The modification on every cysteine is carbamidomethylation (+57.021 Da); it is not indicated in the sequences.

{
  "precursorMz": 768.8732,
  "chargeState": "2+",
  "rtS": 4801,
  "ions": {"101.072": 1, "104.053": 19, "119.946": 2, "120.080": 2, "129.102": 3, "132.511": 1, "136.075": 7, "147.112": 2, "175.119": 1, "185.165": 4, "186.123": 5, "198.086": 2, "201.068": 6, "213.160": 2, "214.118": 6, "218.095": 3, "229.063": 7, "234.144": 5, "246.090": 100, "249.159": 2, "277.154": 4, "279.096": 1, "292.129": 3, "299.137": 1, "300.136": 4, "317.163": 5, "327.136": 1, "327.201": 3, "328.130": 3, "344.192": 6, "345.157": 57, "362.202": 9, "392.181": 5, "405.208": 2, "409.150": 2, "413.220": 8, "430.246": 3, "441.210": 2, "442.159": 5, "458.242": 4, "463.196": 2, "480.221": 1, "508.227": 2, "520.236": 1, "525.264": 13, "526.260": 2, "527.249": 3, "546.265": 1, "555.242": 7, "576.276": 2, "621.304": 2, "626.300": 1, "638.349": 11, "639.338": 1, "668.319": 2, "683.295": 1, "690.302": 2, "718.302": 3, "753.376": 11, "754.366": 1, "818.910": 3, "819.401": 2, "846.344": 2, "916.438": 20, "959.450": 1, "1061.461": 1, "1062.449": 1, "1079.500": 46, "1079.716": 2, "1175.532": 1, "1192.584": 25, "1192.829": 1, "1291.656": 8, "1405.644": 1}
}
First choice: MNVIYYDLYQSK (confidence 99%)
Calculated mass: 1535.7330 Da; Error: -0.8 ppm; Share of listed intensity explained: 86%; Bonds covered: 10 of 11; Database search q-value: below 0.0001; From protein: glycerate dehydrogenase (AXG93_3384s1960, A0A176WGK2); Residues: 244-255; Observed mass: 1535.732 Da; Residues the ladder does not order: M1-N2
Annotated peaks: 147.11 y1 | 234.14 y2 | 362.20 y3 | 525.26 y4 | 638.35 y5 | 753.38 y6 | 916.44 y7 | 1079.50 y8 | 1192.58 y9 | 1291.66 y10 | 246.09 b2 | 345.16 b3 | 458.24 b4 | 621.30 b5 | 1175.53 b9 | 129.10 y1-H2O | 344.19 y3-H2O | 229.06 b2-NH3 | 328.13 b3-NH3 | 441.21 b4-NH3 | 218.10 a2 | 317.16 a3 | 430.25 a4 | 185.17 internal VI-CO | 186.12 internal NV-CO | 213.16 internal VI | 214.12 internal NV | 249.16 internal IY-CO | 277.15 internal IY | 279.10 internal YD | 292.13 internal YQ | 327.20 internal NVI | 392.18 internal YDL | 405.21 internal LYQ | 442.16 internal YYD | 520.24 internal DLYQ | 555.24 internal IYYD | 101.07 Imm-Q | 104.05 Imm-M | 136.08 Imm-Y

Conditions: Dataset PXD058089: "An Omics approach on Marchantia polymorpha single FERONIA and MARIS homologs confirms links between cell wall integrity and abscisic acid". Organism(s): Marchantia polymorpha. Sample conditions: run type: fraction series; material: thallus with rhizoids; pooled conditions: Tak-1, Tak-2, Mpfer-1, Mpmri-1; extract: strong cation exchange fractionation; fraction: SCX fraction 8. The digesting enzyme was trypsin. Fragmentation was carried out by HCD, with Q Exactive Plus as the instrument.